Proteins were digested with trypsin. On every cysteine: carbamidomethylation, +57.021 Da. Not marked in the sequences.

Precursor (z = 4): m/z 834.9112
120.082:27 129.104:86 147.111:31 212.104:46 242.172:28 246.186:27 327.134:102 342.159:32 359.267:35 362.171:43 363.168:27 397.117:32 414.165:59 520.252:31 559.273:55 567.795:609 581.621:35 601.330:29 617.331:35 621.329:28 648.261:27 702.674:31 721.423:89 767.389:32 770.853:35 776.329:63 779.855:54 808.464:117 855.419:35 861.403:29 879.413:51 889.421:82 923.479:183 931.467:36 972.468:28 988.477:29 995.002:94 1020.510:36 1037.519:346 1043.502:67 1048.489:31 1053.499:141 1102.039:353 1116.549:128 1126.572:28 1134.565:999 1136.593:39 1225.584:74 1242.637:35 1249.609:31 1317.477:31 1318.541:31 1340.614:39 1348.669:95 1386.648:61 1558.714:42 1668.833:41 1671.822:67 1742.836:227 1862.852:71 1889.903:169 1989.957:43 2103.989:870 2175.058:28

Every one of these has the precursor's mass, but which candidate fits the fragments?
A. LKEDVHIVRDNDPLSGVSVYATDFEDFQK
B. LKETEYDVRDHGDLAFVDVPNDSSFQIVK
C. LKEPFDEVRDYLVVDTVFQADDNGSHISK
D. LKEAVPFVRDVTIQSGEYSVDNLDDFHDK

B
Count of matched b and y ions: 3 for A, 26 for B, 3 for C and 3 for D.

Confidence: confident
Peak identities: {"y1 +K": 147.111, "y2 +V": 246.186, "y3 +I": 359.267, "y6 +SFQ": 721.423, "y7 +S": 808.464, "y8 +D": 923.479, "y9 +N": 1037.519, "y11++ +VP": 617.331, "y12 +D": 1348.669, "b5": 601.330, "b7 +YD": 879.413, "b9 +VR": 1134.565, "b9++": 567.795, "b10 +D": 1249.609, "b11 +H": 1386.648, "b13 +GD": 1558.714, "b13++": 779.855, "b13+++": 520.252, "b14 +L": 1671.822, "b15 +A": 1742.836, "b15+++": 581.621, "b16 +F": 1889.903, "b17++ +V": 995.002, "b18 +D": 2103.989, "b19++ +V": 1102.039, "b20+++ +P": 767.389, "y1-H2O": 129.104, "y9-NH3": 1020.510, "b7-H2O": 861.403, "b9-H2O": 1116.549, "b9-NH3++": 559.273, "b13-H2O++": 770.853, "b18-H2O++": 1043.502, "parent++": 1668.833, "int(PN)": 212.104, "int(PND)": 327.134, "int(FVD)": 362.171, "int(SFQ)": 363.168, "int(PNDS)": 414.165, "int(PNDSSF)": 648.261, "immonium F": 120.082}